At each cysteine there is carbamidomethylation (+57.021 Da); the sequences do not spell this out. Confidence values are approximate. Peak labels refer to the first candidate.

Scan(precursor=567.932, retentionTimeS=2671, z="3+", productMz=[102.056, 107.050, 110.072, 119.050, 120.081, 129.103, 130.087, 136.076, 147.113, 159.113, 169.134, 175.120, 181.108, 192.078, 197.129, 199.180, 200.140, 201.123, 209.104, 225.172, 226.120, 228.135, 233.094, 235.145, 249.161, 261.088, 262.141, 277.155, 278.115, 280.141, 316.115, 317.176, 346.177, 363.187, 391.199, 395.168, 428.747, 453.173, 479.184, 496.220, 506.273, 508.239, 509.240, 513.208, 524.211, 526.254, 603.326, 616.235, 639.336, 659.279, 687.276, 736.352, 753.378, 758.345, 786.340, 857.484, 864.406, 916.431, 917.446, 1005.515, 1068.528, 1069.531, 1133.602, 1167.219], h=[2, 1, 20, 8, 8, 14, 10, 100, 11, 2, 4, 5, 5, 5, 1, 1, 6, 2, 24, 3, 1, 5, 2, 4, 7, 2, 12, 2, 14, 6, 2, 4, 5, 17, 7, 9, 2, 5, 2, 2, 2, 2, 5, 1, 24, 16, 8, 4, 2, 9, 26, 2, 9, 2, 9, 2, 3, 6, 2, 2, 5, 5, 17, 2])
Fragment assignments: y1 = 147.113, y2 = 262.141, y3 = 363.187, y4 = 526.254, y5 = 639.336, y6 = 753.378, y7 = 916.431, b2 = 209.104, b3 = 280.141, b4 = 395.168, b5 = 524.211, b6 = 687.276, b7 = 786.340, y1-H2O = 129.103, y1-NH3 = 130.087, y4-H2O = 508.239, y6-NH3 = 736.352, a2 = 181.108, a5 = 496.220, a6 = 659.279, a7 = 758.345, internal NL-CO = 200.140, internal NL = 228.135, internal LY-CO = 249.161, internal LY = 277.155, internal YN = 278.115, internal ADE = 316.115, internal YNL = 391.199, internal HADE = 453.173, immonium E = 102.056, immonium H = 110.072, immonium Y = 136.076
Best hit: AHADEYVYNLYTDK
Posterior probability: 0.99
Lower-ranked matches: none
PTMs: none; Formula: C77H108N18O26; Cleavages seen: 12 of 13; Neutral mass: 1700.774 Da; Residues the ladder does not order: A1-H2

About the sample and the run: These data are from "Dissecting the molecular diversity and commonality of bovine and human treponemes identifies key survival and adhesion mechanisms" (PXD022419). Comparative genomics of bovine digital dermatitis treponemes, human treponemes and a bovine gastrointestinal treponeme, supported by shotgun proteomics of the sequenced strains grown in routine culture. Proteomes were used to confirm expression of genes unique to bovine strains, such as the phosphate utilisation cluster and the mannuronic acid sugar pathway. Sample conditions: material: cell pellet. Enzymatic digestion was performed using trypsin. Mass spectrometer: Q Exactive.